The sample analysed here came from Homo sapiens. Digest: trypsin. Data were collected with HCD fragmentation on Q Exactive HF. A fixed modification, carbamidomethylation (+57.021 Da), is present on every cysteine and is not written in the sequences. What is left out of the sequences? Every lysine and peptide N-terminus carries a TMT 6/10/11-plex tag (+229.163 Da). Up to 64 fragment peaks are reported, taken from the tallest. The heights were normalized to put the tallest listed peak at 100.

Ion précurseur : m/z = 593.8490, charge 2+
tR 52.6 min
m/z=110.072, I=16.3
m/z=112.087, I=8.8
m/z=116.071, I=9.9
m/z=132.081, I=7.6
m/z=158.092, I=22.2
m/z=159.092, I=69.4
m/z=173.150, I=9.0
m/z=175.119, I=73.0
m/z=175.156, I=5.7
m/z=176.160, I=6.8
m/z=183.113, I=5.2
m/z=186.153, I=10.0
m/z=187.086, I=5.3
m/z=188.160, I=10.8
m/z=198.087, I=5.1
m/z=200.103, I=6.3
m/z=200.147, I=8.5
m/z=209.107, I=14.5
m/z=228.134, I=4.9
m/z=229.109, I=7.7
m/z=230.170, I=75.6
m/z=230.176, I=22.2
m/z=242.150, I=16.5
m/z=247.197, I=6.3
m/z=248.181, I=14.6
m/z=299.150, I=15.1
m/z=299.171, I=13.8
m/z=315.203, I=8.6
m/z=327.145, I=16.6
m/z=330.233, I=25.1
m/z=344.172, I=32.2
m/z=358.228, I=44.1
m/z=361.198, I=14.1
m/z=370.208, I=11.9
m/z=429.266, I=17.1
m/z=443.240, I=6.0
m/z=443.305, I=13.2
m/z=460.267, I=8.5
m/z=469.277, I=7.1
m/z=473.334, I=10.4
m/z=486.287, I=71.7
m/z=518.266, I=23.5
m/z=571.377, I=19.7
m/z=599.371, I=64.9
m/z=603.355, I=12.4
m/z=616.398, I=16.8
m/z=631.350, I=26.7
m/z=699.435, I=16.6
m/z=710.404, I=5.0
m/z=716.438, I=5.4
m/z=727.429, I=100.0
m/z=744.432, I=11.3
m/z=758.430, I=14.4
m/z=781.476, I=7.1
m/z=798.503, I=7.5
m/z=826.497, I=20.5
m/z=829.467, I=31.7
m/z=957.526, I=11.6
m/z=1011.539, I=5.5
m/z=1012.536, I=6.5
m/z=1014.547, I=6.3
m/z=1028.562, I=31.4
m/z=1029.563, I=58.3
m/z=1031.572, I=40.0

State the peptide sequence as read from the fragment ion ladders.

Neutral mass 1185.683 Da (precursor m/z 593.8490, 2+).

y series (read from the C-terminus; start 19.018, water plus a proton):
y1 175.119: +156.101 = R
y2 361.198: +186.079 = W
y3 460.267: +99.069 = V
y? 758.430: +298.163 = an unassigned stretch
y? 829.467: +71.037 = A
From the final y ion to the full peptide (MH+): 357.22 = Q with the terminal +229.16

The b ions, taken from the N-terminus, build up from a proton (1.007):
b1 358.228: +357.221 = Q with the terminal +229.16
b2 429.266: +71.038 = A
b3 486.287: +57.021 = G
b4 599.371: +113.084 = L/I
b5 727.429: +128.058 = Q
b6 826.497: +99.068 = V
From the last b ion up to MH+ less water: 342.18 = possibly R + W (order not shown)

Match = QAGLQVWR, mass (calc.) = 1185.682 Da. Telling L from I takes more than these masses.

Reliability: almost certain, 99%
Fragment assignments:
112.087 immonium R-NH3
158.092 y1-NH3
159.092 immonium W
175.119 y1
228.134 internal QV
230.170 intact tag
242.150 internal LQ
299.171 internal GLQ
330.233 a1
344.172 y2-NH3
358.228 b1
361.198 y2
370.208 internal AGLQ
429.266 b2
443.240 y3-NH3
460.267 y3
486.287 b3
571.377 a4
599.371 b4
699.435 a5
710.404 b5-NH3
727.429 b5
758.430 y6
798.503 a6
826.497 b6
829.467 y7